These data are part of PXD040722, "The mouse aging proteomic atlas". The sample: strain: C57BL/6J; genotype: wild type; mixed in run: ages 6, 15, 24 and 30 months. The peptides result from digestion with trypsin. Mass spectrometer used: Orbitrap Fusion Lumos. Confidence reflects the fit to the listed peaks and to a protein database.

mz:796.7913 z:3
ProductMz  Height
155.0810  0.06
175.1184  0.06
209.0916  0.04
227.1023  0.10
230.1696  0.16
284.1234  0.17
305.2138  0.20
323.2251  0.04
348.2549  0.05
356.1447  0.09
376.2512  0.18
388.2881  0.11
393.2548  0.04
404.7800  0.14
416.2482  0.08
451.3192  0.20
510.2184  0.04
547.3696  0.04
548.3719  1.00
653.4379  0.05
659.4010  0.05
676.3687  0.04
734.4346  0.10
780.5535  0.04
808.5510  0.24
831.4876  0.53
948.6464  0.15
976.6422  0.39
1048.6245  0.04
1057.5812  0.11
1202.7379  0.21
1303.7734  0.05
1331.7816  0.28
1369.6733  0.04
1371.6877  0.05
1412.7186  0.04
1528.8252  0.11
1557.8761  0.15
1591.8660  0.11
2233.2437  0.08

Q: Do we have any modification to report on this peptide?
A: Yes, namely a TMTpro tag on the N-terminus, a TMTpro tag on K2 and a TMTpro tag on K14.

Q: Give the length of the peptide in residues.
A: 14 residues.

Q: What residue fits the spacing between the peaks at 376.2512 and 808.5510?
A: They sit 432.2998 apart, and that matches lysine (K) with a TMTpro tag (residue mass 432.3021).

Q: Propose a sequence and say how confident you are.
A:
  [TMTpro]-AK[TMTpro]PAPEEPEPGEPK[TMTpro] 99%

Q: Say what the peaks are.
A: y1 451.3192, y2 548.3719, y4 734.4346, y5 831.4876, y5++ 416.2482, y7 1057.5812, y10 1412.7186, b1 376.2512, b2 808.5510, b2++ 404.7800, b4 976.6422, b6 1202.7379, b7 1331.7816, b9 1557.8761, y3-H2O 659.4010, a1 348.2549, a2 780.5535, a4 948.6464, internal PG 155.0810, internal PE-H2O 209.0916, internal PE 227.1023, internal EPG 284.1234, internal PEE 356.1447, internal PEPGE 510.2184, intact tag 305.2138

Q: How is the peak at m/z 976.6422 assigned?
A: At m/z 976.6422 the ion is b4, which denotes the first 4 residues (AKPA), charge 1+.

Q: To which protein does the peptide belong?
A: Piercer of microtubule wall 1 protein (Pierce1, Q5BN45), residues 20 to 33.

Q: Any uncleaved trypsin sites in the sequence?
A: No missed cleavages.